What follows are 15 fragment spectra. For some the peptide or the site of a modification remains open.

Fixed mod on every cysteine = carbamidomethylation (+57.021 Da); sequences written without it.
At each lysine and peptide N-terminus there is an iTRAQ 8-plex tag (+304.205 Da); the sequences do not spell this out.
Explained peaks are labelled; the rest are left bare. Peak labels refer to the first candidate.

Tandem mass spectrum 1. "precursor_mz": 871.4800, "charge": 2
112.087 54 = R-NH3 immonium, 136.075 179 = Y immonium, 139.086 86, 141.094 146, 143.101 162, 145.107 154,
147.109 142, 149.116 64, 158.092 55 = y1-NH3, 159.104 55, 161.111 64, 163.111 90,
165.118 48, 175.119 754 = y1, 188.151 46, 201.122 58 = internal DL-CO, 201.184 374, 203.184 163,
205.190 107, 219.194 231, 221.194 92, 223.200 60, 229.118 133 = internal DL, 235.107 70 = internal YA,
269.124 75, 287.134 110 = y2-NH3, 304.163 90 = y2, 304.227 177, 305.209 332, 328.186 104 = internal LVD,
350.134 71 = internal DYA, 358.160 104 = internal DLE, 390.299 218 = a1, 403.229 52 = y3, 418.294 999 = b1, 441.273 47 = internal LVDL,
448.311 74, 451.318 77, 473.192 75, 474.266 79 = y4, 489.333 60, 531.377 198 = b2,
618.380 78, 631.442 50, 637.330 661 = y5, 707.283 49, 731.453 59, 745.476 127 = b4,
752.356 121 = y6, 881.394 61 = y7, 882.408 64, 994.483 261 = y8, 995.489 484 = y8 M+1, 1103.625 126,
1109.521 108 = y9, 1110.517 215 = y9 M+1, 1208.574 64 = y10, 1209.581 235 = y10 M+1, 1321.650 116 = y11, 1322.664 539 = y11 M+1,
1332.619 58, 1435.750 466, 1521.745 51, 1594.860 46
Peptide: ILVDLEDYAVER at M+3
Probability: 0.99
Other possibilities: none found
Modified residues: only the fixed ones; Formula: C71[13C]7H127N18[15N]O25; Calculated mass: 1737.9456 Da

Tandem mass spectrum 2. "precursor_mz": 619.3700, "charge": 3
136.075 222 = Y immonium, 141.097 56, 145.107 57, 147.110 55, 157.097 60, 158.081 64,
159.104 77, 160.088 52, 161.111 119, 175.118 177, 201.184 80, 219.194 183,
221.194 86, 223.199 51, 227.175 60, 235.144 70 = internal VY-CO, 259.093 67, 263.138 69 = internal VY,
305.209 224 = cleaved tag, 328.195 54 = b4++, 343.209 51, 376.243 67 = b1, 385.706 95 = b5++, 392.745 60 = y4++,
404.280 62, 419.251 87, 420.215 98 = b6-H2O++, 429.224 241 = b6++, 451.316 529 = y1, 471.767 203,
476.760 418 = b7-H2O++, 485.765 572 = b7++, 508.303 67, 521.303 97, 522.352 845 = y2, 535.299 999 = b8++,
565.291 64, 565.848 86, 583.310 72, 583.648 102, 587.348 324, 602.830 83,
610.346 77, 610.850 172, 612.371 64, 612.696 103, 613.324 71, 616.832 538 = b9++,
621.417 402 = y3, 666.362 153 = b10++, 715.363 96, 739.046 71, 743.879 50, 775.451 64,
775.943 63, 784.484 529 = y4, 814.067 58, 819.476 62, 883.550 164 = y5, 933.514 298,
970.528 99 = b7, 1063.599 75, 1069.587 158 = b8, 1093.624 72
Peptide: AHAADSLVYVAK at M+3
Probability: 0.99
Other possibilities: none found
Modified residues: only the fixed ones; Formula: C70[13C]14H137N21[15N]2O23; Calculated mass: 1852.0668 Da

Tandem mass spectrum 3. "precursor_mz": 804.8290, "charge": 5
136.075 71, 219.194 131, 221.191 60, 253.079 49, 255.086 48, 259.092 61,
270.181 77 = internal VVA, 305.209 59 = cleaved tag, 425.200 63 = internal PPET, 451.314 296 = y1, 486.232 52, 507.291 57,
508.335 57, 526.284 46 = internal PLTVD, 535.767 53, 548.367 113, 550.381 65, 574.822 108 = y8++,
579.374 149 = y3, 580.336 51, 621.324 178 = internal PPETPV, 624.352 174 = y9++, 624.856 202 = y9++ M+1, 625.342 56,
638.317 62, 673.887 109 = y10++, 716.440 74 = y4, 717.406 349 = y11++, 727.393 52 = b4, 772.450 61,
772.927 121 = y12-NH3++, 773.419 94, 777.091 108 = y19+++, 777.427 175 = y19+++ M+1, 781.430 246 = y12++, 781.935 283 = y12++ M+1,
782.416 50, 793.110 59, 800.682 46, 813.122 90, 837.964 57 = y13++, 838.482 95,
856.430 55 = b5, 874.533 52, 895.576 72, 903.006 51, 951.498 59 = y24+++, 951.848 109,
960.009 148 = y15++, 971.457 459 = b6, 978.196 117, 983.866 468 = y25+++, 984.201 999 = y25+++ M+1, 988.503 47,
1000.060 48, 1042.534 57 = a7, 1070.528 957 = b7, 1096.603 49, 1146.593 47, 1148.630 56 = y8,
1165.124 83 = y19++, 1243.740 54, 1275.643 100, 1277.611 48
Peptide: SSTFEDVPPETPVPLTVDEIQSVVADFVHGAK at M+1
Probability: 0.99
Other possibilities: none found
Modified residues: only the fixed ones; Formula: C167[13C]14H284N42[15N]2O58; Calculated mass: 4018.1037 Da

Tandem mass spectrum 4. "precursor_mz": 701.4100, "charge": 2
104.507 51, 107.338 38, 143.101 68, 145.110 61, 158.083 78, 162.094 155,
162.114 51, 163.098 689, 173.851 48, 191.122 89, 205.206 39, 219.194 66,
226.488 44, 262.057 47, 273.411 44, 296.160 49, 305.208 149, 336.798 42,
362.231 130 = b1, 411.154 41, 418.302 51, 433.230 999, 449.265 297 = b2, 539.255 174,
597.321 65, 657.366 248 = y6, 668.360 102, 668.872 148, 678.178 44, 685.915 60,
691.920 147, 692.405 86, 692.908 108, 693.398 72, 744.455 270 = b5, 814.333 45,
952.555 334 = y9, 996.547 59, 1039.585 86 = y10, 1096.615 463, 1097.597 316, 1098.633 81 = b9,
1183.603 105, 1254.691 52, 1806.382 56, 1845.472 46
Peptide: GSPVVPGSLQR at M+1
Probability: 0.60
Other possibilities: none of these [0.40]

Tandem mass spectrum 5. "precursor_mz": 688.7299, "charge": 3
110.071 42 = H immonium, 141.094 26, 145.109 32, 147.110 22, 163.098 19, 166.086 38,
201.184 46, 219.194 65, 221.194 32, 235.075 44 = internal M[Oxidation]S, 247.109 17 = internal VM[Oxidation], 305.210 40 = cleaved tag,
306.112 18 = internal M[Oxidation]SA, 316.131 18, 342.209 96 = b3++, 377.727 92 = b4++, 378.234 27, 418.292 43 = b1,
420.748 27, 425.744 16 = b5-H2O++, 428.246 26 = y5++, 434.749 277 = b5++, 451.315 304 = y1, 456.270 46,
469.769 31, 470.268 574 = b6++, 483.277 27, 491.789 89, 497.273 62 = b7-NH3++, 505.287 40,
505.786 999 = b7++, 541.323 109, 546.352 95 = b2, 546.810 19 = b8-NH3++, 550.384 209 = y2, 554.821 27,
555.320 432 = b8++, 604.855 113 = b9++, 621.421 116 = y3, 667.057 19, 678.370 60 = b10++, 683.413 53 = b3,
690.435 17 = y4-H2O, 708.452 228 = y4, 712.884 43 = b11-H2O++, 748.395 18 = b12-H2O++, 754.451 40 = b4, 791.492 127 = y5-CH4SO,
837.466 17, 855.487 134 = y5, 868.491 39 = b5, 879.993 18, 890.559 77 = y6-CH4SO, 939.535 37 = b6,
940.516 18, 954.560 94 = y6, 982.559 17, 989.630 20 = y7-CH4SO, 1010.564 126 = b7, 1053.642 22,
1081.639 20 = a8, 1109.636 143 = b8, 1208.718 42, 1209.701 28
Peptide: LQHANAAVVM[Oxidation]SAVK at M+1
Probability: 0.99
Other possibilities: none found
Modified residues: oxidation on M10; Formula: C76[13C]14H155N25[15N]2O25S; Calculated mass: 2062.1819 Da

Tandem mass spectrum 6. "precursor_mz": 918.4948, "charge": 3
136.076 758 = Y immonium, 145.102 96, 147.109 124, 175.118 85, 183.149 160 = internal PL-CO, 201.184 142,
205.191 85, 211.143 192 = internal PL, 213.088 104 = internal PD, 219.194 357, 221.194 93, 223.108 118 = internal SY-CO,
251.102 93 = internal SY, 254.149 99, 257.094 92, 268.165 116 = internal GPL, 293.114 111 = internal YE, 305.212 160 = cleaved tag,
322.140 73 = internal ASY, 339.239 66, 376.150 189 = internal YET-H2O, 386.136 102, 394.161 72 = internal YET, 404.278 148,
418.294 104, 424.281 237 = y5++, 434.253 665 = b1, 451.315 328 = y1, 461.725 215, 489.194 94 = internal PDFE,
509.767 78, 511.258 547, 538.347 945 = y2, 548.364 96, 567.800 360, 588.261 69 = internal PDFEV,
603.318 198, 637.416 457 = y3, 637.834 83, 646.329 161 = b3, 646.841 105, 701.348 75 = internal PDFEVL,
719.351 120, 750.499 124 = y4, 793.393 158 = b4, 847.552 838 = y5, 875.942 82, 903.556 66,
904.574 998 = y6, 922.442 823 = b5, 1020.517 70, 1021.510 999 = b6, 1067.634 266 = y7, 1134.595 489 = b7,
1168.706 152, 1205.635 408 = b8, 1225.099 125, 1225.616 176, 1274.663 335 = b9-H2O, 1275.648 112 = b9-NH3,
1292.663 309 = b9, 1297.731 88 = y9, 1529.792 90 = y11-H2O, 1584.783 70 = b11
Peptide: Q[Deamidated]PDFEVLASYETYGPLVSK at M+1
Probability: 0.90
Other possibilities: none found
Modified residues: deamidation on Q1; Formula: C113[13C]14H194N26[15N]2O39; Calculated mass: 2751.4468 Da

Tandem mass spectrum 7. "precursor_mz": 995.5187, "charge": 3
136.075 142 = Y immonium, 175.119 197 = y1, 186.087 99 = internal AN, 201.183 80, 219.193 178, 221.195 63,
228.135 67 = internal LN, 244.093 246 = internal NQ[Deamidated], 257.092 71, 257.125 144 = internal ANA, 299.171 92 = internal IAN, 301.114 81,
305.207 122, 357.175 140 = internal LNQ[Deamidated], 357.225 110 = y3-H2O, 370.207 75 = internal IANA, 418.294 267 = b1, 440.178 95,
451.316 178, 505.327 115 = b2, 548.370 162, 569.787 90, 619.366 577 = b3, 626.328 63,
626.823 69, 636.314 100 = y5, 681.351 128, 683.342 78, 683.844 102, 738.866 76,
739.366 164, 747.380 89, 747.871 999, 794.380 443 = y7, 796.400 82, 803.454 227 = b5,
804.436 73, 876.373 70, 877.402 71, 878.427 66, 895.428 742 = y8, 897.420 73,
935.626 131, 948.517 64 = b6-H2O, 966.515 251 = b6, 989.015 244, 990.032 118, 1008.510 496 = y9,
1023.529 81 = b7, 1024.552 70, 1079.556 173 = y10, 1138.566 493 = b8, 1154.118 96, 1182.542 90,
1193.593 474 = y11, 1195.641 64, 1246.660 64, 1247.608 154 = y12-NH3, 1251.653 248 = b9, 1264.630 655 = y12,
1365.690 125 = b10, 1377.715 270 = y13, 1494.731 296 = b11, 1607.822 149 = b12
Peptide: LSNPSYGDLNQ[Deamidated]LIANAITGTTCSLR
Probability: 0.75
Other possibilities: LSNPSYGDLN[Deamidated]QLIANAITGTTCSLR [0.10]

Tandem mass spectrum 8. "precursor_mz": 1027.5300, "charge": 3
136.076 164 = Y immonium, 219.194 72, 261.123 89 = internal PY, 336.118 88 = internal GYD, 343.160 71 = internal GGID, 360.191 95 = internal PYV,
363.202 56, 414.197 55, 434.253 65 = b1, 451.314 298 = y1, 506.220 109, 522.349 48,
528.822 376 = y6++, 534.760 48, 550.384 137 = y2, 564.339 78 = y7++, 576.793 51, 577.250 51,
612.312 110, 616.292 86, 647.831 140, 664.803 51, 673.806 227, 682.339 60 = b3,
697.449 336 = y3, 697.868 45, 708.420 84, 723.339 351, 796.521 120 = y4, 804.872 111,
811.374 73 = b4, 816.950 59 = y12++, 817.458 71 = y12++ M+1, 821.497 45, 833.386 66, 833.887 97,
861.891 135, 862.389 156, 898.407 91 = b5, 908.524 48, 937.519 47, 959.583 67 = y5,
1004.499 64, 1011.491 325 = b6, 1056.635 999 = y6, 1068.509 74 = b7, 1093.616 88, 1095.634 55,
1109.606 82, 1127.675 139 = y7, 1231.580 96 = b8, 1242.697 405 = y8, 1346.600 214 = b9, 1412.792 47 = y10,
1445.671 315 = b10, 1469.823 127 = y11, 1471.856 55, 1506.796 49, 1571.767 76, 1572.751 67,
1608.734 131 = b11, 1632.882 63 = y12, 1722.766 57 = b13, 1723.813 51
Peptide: ETM[Oxidation]ESIGYDVYGGIDAPYVFVK at M+3
Probability: 0.99
Other possibilities: none found
Modified residues: oxidation on M3; Formula: C127[13C]14H213N29[15N]2O43S; Calculated mass: 3076.5565 Da

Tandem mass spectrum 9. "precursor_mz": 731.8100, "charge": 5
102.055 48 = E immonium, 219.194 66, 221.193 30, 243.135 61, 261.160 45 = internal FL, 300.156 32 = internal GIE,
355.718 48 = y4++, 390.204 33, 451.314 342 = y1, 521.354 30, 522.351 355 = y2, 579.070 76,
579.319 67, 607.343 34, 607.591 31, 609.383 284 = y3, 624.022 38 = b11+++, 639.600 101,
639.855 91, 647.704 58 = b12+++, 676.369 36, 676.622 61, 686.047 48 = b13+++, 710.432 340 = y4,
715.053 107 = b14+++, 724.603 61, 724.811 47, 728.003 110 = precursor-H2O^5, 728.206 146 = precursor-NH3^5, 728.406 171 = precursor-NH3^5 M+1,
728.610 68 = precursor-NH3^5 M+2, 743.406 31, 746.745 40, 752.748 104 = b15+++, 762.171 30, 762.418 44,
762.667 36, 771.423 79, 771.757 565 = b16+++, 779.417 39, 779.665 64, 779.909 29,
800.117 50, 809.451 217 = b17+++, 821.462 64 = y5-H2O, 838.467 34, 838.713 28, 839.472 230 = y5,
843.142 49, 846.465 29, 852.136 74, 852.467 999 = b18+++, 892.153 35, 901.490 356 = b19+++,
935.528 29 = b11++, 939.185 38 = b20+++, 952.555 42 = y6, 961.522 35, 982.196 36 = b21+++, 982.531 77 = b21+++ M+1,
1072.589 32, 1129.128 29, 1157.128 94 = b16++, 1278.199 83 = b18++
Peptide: RVVSTEQGKEFADSLGIEFLETSAK at M+1
Probability: 0.99
Other possibilities: none found
Modified residues: only the fixed ones; Formula: C141[13C]21H265N40[15N]3O51; Calculated mass: 3653.0080 Da

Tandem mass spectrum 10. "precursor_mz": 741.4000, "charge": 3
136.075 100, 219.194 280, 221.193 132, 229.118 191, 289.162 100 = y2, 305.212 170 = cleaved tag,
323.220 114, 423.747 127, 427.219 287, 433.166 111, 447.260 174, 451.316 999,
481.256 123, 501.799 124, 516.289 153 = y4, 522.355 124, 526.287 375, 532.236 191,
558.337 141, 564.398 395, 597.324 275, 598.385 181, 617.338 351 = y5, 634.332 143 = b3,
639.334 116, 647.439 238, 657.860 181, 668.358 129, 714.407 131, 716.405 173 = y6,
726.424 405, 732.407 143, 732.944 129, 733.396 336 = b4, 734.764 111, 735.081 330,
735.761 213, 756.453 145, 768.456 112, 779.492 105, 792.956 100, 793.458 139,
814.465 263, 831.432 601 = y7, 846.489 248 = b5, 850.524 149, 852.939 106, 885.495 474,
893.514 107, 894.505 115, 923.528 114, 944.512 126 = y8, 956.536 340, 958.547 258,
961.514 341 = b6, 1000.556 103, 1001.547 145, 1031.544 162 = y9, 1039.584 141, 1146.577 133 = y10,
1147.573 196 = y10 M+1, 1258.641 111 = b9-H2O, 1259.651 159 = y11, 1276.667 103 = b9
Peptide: DVDVIDLDSIDVTNLNR at M+2
Probability: 0.99
Other possibilities: none found
Modified residues: only the fixed ones; Formula: C87[13C]7H158N25[15N]O35; Calculated mass: 2219.1588 Da

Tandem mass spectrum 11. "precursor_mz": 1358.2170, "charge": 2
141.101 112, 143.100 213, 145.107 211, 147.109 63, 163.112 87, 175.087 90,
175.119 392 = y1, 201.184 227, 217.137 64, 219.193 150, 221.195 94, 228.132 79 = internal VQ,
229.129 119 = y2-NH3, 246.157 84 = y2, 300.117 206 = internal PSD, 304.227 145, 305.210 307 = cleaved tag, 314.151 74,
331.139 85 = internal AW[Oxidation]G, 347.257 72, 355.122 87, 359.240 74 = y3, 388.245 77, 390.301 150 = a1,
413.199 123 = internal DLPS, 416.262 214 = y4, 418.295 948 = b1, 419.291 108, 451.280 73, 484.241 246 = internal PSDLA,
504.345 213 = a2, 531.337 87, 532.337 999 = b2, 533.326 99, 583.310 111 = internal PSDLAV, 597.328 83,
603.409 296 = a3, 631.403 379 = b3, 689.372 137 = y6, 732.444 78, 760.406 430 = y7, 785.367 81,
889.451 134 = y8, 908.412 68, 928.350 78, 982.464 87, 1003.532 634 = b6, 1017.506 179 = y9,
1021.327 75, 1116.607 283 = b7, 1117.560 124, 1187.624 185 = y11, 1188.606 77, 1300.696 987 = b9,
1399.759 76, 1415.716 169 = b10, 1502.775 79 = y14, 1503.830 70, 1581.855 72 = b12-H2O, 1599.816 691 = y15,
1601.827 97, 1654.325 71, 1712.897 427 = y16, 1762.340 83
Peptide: INVEQDLPSDLAVQEAAW[Oxidation]GLAR
Probability: 0.75
Other possibilities: none of these [0.25]

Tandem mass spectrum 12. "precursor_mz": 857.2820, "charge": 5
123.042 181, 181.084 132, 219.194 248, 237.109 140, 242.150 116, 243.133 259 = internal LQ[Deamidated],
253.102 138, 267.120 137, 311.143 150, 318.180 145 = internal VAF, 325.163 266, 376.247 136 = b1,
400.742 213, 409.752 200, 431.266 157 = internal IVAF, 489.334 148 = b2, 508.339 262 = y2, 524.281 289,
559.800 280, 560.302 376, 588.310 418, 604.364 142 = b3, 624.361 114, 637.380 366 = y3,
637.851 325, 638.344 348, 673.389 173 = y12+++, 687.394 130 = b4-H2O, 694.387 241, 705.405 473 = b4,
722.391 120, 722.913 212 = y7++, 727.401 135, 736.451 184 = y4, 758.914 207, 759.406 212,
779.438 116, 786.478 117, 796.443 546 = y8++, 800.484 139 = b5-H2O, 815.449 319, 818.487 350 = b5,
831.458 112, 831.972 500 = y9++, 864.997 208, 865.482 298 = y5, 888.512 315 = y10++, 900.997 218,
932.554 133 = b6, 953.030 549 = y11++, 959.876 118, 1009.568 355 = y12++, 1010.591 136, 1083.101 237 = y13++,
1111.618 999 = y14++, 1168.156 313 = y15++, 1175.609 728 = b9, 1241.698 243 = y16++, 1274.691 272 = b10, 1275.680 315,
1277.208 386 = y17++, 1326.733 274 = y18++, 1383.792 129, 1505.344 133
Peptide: ALDTINDAGVLQ[Deamidated]IVAFIGFLELAFM[Oxidation]KEVEGK at M+1
Probability: 0.75
Other possibilities: ALDTINDAGVLQIVAFIGFLELAFM[Oxidation]KEVEGK at M+2 [0.15]

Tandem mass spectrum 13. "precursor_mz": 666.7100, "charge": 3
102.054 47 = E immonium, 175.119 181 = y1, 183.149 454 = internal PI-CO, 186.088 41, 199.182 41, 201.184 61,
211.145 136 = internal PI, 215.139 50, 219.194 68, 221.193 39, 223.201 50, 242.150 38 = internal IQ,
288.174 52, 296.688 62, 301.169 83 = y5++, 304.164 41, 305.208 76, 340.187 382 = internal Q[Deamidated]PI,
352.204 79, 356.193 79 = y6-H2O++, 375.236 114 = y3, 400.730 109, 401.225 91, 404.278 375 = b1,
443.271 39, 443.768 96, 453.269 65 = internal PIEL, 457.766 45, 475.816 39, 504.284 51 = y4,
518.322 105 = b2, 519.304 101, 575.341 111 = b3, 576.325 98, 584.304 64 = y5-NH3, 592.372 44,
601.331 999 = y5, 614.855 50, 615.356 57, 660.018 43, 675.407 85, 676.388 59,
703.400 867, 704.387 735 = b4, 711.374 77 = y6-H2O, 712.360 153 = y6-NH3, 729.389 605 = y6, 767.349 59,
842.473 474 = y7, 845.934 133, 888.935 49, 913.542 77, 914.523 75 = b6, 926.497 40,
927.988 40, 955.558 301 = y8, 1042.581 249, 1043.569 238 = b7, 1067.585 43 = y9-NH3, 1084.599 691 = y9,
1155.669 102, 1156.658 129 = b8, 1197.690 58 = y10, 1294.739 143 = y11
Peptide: VNGQ[Deamidated]PIELIQPESLR
Probability: 0.50
Other possibilities: VN[Deamidated]GQPIELIQPESLR [0.40]; VNGQPIELIQPESLR at M+1 [0.10]

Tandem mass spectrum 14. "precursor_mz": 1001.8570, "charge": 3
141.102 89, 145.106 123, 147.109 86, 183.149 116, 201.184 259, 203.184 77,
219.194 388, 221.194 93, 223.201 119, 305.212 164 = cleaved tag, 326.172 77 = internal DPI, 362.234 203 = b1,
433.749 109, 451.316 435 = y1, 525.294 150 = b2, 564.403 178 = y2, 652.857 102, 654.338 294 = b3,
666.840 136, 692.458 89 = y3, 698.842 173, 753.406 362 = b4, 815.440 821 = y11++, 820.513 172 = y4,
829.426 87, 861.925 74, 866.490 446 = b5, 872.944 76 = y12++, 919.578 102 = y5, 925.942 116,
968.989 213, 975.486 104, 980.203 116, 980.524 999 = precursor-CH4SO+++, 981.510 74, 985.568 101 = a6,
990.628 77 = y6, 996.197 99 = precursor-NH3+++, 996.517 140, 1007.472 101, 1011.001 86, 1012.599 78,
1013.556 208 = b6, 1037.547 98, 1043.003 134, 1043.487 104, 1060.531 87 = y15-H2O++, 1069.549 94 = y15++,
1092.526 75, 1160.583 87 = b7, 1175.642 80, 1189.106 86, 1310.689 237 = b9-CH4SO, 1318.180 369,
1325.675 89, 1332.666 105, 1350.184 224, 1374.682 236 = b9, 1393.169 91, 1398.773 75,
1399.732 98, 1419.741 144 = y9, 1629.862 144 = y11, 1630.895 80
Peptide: GYEVLFM[Oxidation]VDPIDEYAVQQLK with a sodium ion in place of a proton (+21.982 Da) (unlocalised)
Probability: 0.90
Other possibilities: none found

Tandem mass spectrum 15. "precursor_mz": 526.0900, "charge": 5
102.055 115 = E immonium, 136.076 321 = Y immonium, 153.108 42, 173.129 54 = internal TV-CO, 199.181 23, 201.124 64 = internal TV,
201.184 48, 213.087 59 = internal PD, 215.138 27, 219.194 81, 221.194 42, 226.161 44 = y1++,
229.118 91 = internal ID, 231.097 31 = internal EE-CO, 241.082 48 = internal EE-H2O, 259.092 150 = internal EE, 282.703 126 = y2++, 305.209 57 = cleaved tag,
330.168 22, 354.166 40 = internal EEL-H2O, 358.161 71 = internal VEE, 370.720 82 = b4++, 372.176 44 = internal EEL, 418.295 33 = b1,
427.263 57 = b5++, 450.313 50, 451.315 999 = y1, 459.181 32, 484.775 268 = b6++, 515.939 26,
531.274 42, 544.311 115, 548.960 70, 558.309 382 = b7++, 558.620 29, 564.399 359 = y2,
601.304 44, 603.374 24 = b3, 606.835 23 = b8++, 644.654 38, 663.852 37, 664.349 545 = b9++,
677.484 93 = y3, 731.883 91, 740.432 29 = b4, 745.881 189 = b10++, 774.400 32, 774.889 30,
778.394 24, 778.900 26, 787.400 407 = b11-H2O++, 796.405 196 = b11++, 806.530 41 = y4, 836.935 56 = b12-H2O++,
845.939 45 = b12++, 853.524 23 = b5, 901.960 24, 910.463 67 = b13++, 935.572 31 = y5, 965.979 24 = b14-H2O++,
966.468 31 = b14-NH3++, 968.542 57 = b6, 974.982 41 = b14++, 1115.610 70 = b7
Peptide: IANHIDFPDYTVEELLK at M+1
Probability: 0.99
Other possibilities: none found
Modified residues: only the fixed ones; Formula: C107[13C]14H189N27[15N]2O35; Calculated mass: 2624.4311 Da

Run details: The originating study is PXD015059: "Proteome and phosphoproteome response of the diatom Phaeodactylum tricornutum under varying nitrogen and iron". Sample species: Phaeodactylum tricornutum. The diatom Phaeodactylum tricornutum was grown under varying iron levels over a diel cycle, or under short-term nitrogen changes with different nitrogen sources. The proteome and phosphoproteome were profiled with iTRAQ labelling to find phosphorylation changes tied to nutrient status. Enzyme: trypsin. MS used: LTQ Orbitrap Velos.